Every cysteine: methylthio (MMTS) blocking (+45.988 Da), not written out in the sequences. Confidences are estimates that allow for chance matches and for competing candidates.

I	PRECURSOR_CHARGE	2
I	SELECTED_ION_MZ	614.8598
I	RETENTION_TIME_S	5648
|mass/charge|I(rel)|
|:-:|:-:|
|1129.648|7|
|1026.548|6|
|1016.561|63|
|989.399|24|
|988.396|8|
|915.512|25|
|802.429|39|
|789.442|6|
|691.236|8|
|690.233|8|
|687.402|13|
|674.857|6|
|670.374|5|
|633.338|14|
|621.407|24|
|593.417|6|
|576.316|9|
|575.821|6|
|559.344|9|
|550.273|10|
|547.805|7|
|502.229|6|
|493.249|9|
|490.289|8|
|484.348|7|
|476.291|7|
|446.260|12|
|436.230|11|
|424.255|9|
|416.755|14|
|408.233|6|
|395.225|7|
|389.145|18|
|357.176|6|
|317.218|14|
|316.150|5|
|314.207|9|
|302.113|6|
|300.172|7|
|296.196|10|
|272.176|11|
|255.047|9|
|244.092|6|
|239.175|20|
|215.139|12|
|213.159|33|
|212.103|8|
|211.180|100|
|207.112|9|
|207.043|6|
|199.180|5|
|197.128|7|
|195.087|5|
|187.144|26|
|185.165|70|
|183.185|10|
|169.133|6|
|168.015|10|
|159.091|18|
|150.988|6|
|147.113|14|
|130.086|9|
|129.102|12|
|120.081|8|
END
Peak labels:
147.11  y1
317.22  y3
446.26  y4
559.34  y5
687.40  y6
802.43  y7
915.51  y8
1016.56  y9
1129.65  y10
213.16  b2
314.21  b3
670.37  b6
129.10  y1-H2O
130.09  y1-NH3
296.20  b3-H2O
185.17  a2
357.18  int(LDQ)
Interpretation: VLTLDQLEGLK (confident)
Mods: none
Precursor error: -2.0 ppm
Matched intensity: 39%
Bonds covered: 9 of 10
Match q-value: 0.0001
Measured neutral mass: 1227.705 Da
Stretches of unproven order: G9-L10

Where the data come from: Taxon: Marchantia polymorpha. Enzyme used for proteolysis: trypsin. The fragmentation method was HCD, and the measurements were made on Orbitrap Exploris 480.